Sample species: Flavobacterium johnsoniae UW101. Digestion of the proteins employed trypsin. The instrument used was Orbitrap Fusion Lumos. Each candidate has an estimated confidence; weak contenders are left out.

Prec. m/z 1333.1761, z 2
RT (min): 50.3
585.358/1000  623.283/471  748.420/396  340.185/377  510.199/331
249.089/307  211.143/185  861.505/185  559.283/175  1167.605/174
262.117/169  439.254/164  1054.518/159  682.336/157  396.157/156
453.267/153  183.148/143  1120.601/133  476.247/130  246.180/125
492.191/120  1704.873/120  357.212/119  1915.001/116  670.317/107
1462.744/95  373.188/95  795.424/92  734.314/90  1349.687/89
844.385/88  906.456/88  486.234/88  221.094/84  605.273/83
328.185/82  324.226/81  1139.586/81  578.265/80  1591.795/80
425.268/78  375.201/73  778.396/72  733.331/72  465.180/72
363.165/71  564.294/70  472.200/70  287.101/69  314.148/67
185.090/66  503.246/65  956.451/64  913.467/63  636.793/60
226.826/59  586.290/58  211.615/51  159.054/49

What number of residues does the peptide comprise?
Peptide length = 22 residues.

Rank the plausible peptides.
M[+15.9949]TFNLQPILENDLC[+57.0215]VLYPLEVK
Estimated confidence: high, 99%

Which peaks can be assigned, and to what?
{"internal-PI-CO": 183.148, "b(2)-CH4SO": 185.090, "internal-PI": 211.143, "a(2)": 221.094, "y(2)": 246.180, "b(2)": 249.089, "internal-FN": 262.117, "internal-PIL": 324.226, "internal-PLE": 340.185, "y(3)-H2O": 357.212, "internal-TFN": 363.165, "internal-LC[+57.0215]V": 373.188, "internal-FNL": 375.201, "b(3)": 396.157, "internal-PLEV": 439.254, "internal-PILE": 453.267, "internal-LEND": 472.200, "internal-TFNL": 476.247, "b(4)-H2O": 492.191, "internal-YPLE": 503.246, "b(4)": 510.199, "b(5)-CH4SO": 559.283, "y(5)": 585.358, "b(5)-H2O": 605.273, "b(5)": 623.283, "internal-PILEND": 682.336, "b(6)-H2O": 733.331, "b(6)-NH3": 734.314, "y(6)": 748.420, "y(7)": 861.505, "y(9)": 1120.601, "y(12)": 1462.744, "y(13)": 1591.795, "y(14)": 1704.873, "y(16)": 1915.001}

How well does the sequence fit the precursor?
Since the calculated m/z is 1333.1844, the error works out to -6.2 ppm.

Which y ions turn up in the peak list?
y2, y5, y6, y7, y9, y12, y13, y14 and y16.

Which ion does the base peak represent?
m/z 585.358 represents y(5), namely the last 5 residues (PLEVK), charge 1+.